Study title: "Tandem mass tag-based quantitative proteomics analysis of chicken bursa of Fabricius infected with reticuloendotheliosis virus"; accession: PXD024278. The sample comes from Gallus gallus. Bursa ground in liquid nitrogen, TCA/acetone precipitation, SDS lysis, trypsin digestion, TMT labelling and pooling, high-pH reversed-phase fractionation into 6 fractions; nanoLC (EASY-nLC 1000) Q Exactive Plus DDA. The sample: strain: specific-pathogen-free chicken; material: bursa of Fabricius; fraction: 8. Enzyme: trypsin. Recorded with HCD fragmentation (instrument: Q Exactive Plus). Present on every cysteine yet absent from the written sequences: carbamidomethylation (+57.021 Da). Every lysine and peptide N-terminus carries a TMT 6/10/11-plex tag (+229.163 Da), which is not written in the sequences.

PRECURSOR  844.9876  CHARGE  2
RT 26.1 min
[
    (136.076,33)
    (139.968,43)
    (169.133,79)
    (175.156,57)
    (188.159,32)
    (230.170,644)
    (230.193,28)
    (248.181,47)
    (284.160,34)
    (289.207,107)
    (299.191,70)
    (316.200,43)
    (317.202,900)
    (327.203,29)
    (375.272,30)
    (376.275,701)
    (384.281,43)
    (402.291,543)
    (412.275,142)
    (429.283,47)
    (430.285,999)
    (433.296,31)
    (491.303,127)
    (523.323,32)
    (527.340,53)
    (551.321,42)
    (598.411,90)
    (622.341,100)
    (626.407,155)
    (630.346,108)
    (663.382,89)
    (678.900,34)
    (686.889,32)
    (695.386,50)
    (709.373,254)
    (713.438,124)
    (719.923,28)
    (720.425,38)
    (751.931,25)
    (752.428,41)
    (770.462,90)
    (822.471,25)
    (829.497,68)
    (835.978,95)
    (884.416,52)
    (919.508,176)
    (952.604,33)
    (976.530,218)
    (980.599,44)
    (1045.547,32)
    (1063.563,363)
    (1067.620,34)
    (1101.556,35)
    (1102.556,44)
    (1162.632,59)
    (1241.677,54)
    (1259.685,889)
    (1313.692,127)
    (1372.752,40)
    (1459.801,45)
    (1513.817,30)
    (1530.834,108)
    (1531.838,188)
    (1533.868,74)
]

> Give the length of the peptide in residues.
Its length is 12 residues.

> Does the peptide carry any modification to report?
No, nothing to report.

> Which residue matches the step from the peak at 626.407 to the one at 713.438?
Observed 87.031, residue mass 87.032, matched to serine (S).

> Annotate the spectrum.
376.275	y1
491.303	y2
622.341	y3
709.373	y4
919.508	y6
976.530	y7
1063.563	y8
1162.632	y9
1259.685	y10
630.346	y10++
686.889	y11++
317.202	b1
430.285	b2
527.340	b3
626.407	b4
713.438	b5
770.462	b6
980.599	b8
1067.620	b9
1313.692	b11
1045.547	y8-H2O
1241.677	y10-H2O
412.275	b2-H2O
289.207	a1
402.291	a2
598.411	a4
952.604	a8
835.978	parent-H2O++
284.160	int PVS
551.321	int PVSGPI
230.170	tag ion

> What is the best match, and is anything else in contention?
SIPVSGPISMDK 0.99

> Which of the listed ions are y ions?
y1, y2, y3, y4, y6, y7, y8, y9, y10 and y11.